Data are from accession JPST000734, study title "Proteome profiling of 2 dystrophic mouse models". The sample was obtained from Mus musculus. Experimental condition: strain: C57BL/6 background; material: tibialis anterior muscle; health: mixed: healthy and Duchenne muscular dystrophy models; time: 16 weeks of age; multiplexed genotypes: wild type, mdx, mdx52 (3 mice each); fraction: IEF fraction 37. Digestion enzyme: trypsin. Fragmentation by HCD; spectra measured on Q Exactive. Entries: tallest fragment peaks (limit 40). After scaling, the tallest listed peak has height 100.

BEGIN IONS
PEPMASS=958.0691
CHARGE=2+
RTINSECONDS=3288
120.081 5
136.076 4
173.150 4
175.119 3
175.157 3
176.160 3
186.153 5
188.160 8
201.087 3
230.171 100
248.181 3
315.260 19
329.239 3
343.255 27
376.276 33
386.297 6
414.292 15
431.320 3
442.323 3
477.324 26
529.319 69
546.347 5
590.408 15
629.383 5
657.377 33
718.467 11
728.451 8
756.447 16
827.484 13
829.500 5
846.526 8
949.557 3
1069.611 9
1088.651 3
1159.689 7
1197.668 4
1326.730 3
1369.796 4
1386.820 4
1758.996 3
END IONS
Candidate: (+229.16)-LADQVAEIQQLTK(+229.16)
Match confidence: secure, 99%
Molecular formula: C79[13C]8H149N19[15N]2O26; Monoisotopic mass: 1914.1192 Da; Cleavages seen: 11 of 12; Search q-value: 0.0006; Protein: Rho guanine nucleotide exchange factor 10-like protein (Arhgef10l, A2AWP8); Taxon: Mus musculus; Observed mass: 1914.124 Da; Order taken from the database: E7-I8
Peaks accounted for: 230.171 = tag ion; 529.319 = b3; 657.377 = b4; 376.276 = y1; 343.255 = b1; 477.324 = y2; 315.260 = a1; 756.447 = b5; 590.408 = y3; 414.292 = b2; 827.484 = b6; 718.467 = y4; 1069.611 = b8; 846.526 = y5; 728.451 = a5; 1159.689 = y8; 386.297 = a2; 829.500 = y5-NH3; 629.383 = a4; 1386.820 = y10; 1197.668 = b9; 1369.796 = y10-NH3; 201.087 = int AE; 949.557 = precursor-NH3++; 1088.651 = y7